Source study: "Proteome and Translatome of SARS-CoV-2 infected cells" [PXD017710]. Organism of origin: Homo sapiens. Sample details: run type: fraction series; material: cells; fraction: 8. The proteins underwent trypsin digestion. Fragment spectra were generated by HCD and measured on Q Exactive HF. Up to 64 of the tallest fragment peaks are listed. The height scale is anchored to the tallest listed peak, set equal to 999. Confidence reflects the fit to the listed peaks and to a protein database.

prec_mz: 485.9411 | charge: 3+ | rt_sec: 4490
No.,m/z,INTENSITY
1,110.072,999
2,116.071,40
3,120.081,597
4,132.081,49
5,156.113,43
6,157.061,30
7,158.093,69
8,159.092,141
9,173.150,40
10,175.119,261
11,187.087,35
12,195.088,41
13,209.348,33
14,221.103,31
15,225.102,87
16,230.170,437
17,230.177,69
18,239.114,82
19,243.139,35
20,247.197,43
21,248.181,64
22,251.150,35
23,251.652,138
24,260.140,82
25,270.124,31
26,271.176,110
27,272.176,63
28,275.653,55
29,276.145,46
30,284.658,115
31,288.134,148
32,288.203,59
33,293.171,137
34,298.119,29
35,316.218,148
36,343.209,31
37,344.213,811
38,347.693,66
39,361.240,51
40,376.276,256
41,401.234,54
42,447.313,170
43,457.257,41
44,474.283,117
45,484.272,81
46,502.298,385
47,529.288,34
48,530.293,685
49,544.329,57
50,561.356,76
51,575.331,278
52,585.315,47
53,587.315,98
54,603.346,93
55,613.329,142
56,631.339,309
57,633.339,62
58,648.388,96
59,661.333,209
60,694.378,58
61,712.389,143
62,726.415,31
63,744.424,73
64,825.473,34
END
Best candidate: [TMT6plex]-NWTIHTWIR
Conf.: 0.99
PTMs: a TMT 6/10/11-plex tag on the N-terminus
Elemental formula: C66[13C]4H103N18[15N]O15
Precursor mass error: +2.0 ppm
Intensity explained: 65%
Cleavages seen: 8 of 8
Precursor neutral mass: 1454.801 Da
Interpreted peaks: Imm-H (110.072), y1-NH3 (158.093), Imm-W (159.092), y1 (175.119), internal-HT-H2O (221.103), cleaved tag (230.170), internal-HT (239.114), internal-IH (251.150), internal-WT-CO (260.140), internal-WT-H2O (270.124), y2-NH3 (271.176), internal-WT (288.134), y2 (288.203), a1 (316.218), b1 (344.213), y5-H2O(2+) (347.693), y3-NH3 (457.257), y3 (474.283), a2 (502.298), b2 (530.293), y4 (575.331), a3 (603.346), b3-H2O (613.329), b3 (631.339), y5-H2O (694.378), y5 (712.389), b4-H2O (726.415), b4 (744.424), y6 (825.473)